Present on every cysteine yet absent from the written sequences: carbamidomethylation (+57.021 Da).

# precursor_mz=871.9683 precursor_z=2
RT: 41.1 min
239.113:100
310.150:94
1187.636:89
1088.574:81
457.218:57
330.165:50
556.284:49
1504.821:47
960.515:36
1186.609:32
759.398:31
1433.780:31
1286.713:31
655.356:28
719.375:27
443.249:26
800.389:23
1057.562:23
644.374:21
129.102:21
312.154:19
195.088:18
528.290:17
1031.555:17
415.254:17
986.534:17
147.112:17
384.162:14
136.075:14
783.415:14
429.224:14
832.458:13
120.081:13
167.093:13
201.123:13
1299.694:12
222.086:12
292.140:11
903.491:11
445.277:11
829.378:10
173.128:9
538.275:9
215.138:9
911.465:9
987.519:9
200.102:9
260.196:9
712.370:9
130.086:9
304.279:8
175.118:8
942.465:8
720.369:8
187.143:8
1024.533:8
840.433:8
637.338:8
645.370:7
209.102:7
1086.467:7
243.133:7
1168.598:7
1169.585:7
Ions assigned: y1 at 147.112 | y2 at 260.196 | y6 at 719.375 | y7 at 832.458 | y8 at 903.491 | y9 at 960.515 | y10 at 1031.555 | y11 at 1088.574 | y12 at 1187.636 | y13 at 1286.713 | y14 at 1433.780 | y15 at 1504.821 | b2 at 239.113 | b3 at 310.150 | b4 at 457.218 | b5 at 556.284 | b6 at 655.356 | b7 at 712.370 | b8 at 783.415 | b9 at 840.433 | b10 at 911.465 | y1-H2O at 129.102 | y1-NH3 at 130.086 | y8-H2O 2+ at 443.249 | b3-H2O at 292.140 | b5-H2O at 538.275 | b6-H2O at 637.338 | a4 at 429.224 | a5 at 528.290 | internal AGA at 200.102 | internal HA at 209.102 | internal EL-CO at 215.138 | internal EL at 243.133 | F immonium at 120.081
Possible sequences: {"THAFVVGAGALGCELLK": 0.99}
Mods: only the fixed ones
Molecular formula: C78H127N21O22S
Error: +2.0 ppm
Explained intensity: 68%
Backbone bonds with an ion: 12 of 16
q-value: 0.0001
Measured neutral mass: 1741.922 Da
Residues the ladder does not order: T1-H2, G12-L15

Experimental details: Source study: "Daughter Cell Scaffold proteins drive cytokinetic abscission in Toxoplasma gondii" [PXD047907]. The sample comes from Toxoplasma gondii GT1. The study characterises Daughter Cell Scaffold proteins (DCS1, DCS2, PP2A-B2/DCS3) needed for cytokinetic abscission in Toxoplasma gondii tachyzoites. HA-tagged auxin-degradable strains and the parental Tir1 strain were used in anti-HA co-immunoprecipitations, with input and bound fractions analysed by mass spectrometry to find interacting partners. Sample details: material: tachyzoites. Digestion protease: trypsin. The peptides were measured on Q Exactive.